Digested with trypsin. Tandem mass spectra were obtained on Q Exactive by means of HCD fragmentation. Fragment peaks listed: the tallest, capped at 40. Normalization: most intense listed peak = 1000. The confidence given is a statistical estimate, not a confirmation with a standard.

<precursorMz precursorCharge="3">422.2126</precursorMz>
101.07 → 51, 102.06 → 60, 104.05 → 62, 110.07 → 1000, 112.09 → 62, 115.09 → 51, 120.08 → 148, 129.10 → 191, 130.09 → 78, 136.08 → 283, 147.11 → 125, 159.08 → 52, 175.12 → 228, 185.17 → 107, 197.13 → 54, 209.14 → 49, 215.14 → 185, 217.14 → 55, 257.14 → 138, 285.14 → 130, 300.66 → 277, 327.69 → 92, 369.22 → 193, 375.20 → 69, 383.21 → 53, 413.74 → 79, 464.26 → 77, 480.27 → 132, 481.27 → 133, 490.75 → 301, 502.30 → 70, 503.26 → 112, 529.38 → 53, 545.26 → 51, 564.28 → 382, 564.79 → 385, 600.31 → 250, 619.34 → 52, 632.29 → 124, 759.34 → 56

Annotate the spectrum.
- y1, 175.12
- y3, 369.22
- y5++, 327.69
- y9++, 490.75
- y10++, 564.28
- b2, 285.14
- a2, 257.14
- E immonium, 102.06
- H immonium, 110.07
- R-NH3 immonium, 112.09
- F immonium, 120.08
- y10++ M+1, 564.79

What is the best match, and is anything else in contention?
HFGGPDREPPR - secure, 99%